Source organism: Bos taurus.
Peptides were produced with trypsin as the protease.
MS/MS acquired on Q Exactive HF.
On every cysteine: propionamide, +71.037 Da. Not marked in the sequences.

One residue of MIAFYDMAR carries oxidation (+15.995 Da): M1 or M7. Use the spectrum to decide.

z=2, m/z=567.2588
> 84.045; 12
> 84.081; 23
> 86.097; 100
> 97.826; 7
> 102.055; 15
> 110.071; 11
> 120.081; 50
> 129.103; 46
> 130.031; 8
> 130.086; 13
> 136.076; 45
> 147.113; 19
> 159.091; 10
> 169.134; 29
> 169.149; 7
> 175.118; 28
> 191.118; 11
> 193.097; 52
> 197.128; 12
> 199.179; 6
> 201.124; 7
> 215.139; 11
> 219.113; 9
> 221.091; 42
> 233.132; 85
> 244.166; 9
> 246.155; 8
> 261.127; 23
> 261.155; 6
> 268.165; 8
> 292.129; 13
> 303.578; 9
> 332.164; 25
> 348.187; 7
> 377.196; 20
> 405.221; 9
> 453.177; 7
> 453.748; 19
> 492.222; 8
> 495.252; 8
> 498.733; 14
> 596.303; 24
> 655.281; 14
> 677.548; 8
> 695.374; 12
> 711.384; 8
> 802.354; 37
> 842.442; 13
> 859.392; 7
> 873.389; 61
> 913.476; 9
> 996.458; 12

With the modification at M1, the peptide reads M[Oxidation]IAFYDMAR. A modification at M1 accounts for b3 at 332.164, y6 at 802.354 and y7 at 873.389, whereas one at M7 does not.

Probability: 0.99
Interpreted peaks:
86.10 imm L/I
120.08 imm F
136.08 imm Y
175.12 y1
191.12 int. AF-CO
197.13 b2-CH4SO
219.11 int. AF
233.13 a2
246.16 y2
261.13 b2
268.17 b3-CH4SO
332.16 b3
377.20 y3
492.22 y4
655.28 y5
802.35 y6
873.39 y7